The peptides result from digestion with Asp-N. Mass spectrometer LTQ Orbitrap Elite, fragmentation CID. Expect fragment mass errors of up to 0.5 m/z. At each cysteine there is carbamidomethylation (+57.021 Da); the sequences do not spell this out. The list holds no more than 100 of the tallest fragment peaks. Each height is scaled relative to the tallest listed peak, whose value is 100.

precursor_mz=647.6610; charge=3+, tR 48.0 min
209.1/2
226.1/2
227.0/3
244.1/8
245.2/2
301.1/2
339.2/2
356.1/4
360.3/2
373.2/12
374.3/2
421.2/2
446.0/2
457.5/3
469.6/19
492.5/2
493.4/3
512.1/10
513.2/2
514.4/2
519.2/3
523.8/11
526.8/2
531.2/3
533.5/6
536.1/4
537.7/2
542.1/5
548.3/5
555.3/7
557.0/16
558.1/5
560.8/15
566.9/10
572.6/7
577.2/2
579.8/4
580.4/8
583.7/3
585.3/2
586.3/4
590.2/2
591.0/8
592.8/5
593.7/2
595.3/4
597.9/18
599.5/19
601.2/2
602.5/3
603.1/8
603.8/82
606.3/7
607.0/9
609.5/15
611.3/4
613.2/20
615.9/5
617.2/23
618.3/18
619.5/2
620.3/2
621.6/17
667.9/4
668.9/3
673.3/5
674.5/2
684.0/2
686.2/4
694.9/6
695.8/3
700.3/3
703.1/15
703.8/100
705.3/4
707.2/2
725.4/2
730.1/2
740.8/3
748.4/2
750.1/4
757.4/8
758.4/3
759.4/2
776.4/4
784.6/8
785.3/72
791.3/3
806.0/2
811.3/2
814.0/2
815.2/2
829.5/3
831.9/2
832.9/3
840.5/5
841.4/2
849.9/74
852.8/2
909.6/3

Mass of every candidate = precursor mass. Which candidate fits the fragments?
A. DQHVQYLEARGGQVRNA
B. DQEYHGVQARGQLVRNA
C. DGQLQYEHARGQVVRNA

Which one? B, DQEYHGVQARGQLVRNA. Tally of matched b and y ions: 5 for A, 21 for B and 9 for C.

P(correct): 99%
Interpreted peaks: 703.8 (y(13)²⁺), 849.9 (y(15)²⁺), 785.3 (y(14)²⁺), 469.6 (y(13)³⁺), 621.6 (b(11)²⁺), 557.0 (y(10)²⁺), 609.5 (y(16)³⁺), 373.2 (b(3)), 523.8 (y(14)³⁺), 566.9 (y(15)³⁺), 244.1 (b(2)), 757.4 (y(7)), 673.3 (b(5)), 536.1 (b(4)), 758.4 (y(7)+i), 829.5 (b(7)), 360.3 (y(3)), 674.5 (b(5)+i), 374.3 (b(3)+i)